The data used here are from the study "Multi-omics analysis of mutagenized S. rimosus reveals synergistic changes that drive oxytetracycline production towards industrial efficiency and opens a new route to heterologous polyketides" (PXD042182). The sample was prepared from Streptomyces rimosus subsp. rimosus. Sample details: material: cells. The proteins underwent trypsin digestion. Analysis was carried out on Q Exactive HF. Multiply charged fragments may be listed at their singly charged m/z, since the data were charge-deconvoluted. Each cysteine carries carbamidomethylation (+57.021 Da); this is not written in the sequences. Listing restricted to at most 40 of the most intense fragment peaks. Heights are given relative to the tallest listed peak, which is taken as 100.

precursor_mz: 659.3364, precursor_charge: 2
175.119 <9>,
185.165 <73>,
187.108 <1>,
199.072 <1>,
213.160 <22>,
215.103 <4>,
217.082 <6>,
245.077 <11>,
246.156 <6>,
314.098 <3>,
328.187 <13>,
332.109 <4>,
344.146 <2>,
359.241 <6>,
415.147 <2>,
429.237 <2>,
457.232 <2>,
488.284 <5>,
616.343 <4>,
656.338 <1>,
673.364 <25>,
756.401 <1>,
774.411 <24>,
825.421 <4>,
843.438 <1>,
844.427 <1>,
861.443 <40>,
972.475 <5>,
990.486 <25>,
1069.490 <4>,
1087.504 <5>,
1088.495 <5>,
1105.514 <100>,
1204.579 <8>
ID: LVDESTGQELAR
Confidence: 0.99
Modified residues: none; Chemical formula: C54H92N16O22; Calculated mass: 1316.6572 Da; Neutral mass: 1316.658 Da
Assignments: {"y1": 175.119, "y2": 246.156, "y3": 359.241, "y4": 488.284, "y5": 616.343, "y6": 673.364, "y7": 774.411, "y8": 861.443, "y9": 990.486, "y10": 1105.514, "y11": 1204.579, "b2": 213.160, "b3": 328.187, "b4": 457.232, "y6-NH3": 656.338, "y7-H2O": 756.401, "y8-H2O": 843.438, "y9-H2O": 972.475, "y10-H2O": 1087.504, "y10-NH3": 1088.495, "a2": 185.165, "a4": 429.237, "VD-CO internal": 187.108, "ES-H2O internal": 199.072, "VD internal": 215.103, "ES internal": 217.082, "DE internal": 245.077, "DES-H2O internal": 314.098, "DES internal": 332.109, "VDE internal": 344.146}